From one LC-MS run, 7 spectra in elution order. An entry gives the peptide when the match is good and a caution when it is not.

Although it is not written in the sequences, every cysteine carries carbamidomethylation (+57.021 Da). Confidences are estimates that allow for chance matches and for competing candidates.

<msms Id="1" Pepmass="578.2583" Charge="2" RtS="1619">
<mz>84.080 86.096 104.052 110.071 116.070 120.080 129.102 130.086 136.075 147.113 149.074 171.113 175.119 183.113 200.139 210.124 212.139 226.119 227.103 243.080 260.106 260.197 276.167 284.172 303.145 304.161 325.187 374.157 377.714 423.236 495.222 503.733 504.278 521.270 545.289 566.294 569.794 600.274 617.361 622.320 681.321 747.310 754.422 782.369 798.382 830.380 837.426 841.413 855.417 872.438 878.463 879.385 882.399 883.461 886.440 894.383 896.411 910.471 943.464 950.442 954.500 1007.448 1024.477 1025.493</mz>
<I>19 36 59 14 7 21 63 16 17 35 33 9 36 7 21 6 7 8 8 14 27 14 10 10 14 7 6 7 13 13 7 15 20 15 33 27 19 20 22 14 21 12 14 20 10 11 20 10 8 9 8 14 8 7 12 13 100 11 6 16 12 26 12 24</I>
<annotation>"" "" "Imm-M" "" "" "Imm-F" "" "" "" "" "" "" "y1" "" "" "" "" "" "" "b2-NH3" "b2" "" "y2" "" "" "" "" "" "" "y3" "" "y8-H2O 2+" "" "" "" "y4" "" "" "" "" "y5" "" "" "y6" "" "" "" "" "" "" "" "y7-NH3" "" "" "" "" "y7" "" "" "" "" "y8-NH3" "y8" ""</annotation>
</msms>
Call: MQNTDE[+14.0157]FTR - 0.90
Modified residues: methylation on E6
Precursor error: -0.5 ppm
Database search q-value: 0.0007

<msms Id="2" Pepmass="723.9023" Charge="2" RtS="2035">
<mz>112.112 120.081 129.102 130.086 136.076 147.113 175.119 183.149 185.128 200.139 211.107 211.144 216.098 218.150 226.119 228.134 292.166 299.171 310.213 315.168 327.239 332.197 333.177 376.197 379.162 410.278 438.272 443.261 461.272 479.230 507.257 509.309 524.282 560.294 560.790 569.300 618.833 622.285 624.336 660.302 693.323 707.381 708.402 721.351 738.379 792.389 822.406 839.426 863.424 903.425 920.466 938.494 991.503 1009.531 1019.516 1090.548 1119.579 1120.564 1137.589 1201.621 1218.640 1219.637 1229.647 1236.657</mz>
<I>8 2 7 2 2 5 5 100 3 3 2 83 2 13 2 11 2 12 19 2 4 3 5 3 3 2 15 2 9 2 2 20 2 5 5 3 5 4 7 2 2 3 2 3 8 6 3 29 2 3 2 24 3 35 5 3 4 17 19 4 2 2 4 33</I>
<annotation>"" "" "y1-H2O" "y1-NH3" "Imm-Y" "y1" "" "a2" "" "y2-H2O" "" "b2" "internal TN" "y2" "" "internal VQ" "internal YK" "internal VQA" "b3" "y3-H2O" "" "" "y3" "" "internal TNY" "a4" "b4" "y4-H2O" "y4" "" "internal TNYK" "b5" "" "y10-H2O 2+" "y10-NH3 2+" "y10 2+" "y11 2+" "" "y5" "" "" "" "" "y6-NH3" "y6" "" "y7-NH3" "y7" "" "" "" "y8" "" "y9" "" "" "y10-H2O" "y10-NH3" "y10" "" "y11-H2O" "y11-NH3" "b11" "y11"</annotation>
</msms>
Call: [+26.0157]-AIVQAVTNYKDAK - 0.85; alternatively something else - 0.15
Modified residues: an acetaldehyde adduct on the N-terminus
Precursor error: +1.5 ppm
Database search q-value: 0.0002

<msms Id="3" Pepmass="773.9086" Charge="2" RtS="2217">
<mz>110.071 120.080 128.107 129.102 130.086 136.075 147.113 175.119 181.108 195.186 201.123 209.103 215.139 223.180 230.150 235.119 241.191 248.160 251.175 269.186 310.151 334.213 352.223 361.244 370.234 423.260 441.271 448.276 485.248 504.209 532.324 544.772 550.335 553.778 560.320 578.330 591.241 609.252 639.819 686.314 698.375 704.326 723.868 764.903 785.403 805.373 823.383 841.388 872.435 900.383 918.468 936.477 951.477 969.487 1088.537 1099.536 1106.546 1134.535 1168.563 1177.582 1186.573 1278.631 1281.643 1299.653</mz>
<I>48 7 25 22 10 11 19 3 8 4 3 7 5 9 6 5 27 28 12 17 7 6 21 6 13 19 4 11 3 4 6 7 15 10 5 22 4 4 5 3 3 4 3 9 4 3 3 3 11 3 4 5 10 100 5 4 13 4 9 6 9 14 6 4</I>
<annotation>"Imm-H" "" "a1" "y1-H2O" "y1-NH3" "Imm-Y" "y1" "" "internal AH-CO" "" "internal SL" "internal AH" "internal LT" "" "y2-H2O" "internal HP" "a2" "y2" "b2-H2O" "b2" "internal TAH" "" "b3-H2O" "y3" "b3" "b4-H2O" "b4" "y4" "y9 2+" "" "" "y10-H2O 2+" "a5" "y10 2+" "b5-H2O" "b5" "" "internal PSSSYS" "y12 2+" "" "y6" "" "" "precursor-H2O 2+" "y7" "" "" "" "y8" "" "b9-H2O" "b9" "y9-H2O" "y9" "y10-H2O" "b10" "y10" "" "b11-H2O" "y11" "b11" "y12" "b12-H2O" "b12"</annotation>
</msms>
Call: [+42.0106]-LLTAHPSSSYSLTK - 0.75; alternatively something else - 0.25

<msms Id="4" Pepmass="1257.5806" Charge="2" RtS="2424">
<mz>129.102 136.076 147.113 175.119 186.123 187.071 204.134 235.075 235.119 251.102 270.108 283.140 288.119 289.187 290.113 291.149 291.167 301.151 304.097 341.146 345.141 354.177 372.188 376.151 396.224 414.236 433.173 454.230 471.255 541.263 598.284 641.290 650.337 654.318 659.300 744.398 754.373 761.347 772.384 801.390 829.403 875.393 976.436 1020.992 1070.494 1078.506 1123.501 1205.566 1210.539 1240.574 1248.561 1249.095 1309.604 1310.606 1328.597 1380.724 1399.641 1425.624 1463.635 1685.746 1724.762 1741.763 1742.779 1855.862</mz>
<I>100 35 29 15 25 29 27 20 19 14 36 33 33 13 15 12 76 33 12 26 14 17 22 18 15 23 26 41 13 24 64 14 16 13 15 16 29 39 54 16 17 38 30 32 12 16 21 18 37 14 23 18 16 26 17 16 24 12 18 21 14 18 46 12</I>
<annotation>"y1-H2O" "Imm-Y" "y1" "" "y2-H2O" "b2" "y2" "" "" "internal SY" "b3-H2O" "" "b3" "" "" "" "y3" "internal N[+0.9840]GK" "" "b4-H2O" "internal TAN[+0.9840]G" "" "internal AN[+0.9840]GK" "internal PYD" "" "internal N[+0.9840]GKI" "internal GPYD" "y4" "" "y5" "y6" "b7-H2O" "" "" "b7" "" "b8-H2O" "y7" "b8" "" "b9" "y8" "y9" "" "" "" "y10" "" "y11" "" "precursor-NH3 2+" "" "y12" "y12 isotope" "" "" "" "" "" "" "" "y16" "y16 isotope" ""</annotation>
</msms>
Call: GETAN[+0.9840]GKIGPYDVSFTNYGSYSGK picked at isotope +1 - 0.90
Modified residues: deamidation on N5

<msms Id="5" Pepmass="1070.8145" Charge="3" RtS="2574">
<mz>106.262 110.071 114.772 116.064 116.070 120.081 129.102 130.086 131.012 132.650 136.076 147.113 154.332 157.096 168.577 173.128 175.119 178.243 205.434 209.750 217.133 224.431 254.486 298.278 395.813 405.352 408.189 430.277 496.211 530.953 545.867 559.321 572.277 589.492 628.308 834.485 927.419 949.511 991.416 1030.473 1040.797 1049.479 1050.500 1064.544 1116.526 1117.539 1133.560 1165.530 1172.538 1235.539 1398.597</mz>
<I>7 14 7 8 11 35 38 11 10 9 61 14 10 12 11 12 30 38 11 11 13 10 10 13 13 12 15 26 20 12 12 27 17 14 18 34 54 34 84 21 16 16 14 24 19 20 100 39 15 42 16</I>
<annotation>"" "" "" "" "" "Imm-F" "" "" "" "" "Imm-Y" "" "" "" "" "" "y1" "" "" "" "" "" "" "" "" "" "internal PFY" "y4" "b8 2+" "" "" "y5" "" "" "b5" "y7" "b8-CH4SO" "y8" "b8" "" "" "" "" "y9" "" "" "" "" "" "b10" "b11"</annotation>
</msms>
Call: IDRNETM[+15.9949]DPFYGTSNDICDDFKEALAR picked at isotope +1 - 0.90
Modified residues: oxidation on M7
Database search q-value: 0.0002

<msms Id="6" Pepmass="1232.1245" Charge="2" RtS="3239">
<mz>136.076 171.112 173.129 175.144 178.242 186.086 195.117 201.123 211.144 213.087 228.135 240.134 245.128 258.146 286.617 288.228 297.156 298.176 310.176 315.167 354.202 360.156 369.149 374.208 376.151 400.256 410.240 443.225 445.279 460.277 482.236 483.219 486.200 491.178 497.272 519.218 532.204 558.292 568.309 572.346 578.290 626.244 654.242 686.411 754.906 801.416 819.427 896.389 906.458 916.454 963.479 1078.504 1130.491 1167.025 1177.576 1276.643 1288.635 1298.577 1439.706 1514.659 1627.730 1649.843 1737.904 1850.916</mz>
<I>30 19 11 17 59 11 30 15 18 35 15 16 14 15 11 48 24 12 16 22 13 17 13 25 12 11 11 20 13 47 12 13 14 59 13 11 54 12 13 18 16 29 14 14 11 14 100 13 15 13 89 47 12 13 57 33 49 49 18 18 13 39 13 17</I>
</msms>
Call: unknown

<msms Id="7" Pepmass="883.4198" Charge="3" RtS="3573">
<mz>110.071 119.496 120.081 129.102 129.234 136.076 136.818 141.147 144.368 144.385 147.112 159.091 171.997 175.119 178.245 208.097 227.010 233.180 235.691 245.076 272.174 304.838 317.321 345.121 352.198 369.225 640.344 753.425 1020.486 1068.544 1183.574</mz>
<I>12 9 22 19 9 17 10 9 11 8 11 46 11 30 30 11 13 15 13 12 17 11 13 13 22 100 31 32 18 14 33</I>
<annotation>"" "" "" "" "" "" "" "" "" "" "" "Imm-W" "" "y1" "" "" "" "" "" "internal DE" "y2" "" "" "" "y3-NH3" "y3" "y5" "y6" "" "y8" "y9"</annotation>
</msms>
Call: WTDKVMELM[+15.9949]DTVDEWIQE[+14.0157]PPR - 0.15; alternatively WTDKVM[+15.9949]ELMDTVDEWIQE[+14.0157]PPR - 0.15; alternatively W[+15.9949]TDKVMELMDTVDEWIQE[+14.0157]PPR - 0.10; alternatively something else - 0.60
The fragments leave the site open.

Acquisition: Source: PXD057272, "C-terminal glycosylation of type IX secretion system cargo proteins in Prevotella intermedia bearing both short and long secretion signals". Sample from Prevotella intermedia ATCC 25611 = DSM 20706. Conditions of this sample: strain: ATCC 25611; medium: brain-heart infusion and tryptic soy broth with hemin, vitamin K and cysteine; time: 24 h growth. The protease used was trypsin. Instrument = Orbitrap Fusion Lumos.